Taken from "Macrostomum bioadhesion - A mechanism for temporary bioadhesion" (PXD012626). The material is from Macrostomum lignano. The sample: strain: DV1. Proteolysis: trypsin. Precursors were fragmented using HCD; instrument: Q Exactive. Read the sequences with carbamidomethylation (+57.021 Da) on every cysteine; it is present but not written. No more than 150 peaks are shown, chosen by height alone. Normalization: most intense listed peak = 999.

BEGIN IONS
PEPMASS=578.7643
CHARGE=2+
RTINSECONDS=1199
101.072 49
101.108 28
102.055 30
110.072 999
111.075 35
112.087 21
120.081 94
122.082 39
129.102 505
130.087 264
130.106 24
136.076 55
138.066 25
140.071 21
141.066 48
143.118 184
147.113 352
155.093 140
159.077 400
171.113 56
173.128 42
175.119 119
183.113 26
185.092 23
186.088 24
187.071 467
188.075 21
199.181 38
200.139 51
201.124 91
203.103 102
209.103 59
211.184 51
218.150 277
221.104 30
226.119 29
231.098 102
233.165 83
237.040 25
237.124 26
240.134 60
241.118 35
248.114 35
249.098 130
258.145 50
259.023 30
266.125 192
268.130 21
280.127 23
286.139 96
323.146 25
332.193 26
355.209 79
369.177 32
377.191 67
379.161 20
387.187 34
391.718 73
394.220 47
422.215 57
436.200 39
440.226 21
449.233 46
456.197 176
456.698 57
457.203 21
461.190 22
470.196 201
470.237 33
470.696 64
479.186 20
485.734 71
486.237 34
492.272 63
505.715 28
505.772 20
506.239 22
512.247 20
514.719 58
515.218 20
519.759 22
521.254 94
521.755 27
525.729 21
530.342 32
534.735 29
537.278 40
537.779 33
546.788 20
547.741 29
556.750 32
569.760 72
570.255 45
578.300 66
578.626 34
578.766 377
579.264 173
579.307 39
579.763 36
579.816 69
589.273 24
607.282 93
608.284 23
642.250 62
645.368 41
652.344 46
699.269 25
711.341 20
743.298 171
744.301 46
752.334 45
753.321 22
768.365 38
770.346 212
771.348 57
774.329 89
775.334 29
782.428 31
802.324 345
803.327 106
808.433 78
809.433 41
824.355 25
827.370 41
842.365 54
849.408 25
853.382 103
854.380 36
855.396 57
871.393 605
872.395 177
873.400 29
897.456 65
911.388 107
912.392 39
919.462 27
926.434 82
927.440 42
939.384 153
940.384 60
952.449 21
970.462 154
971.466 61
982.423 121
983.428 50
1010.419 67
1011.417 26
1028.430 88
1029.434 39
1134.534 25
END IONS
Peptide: TEASGSSSFAGR
Certainty: 60%
Assigned peaks: 578.766: p 2+ | 579.264: p 2+ 13C | 175.119: y1 | 231.098: b2 | 203.103: a2 | 120.081: immonium F | 607.282: y6-NH3 | 926.434: y10 | 569.760: p-H2O 2+ | 855.396: y9 | 927.440: y10 13C | 537.278: y5 | 768.365: y8 | 579.763: p 2+ 13C2 | 102.055: immonium E | 608.284: y6-NH3 13C | 112.087: immonium R-NH3 | 711.341: y7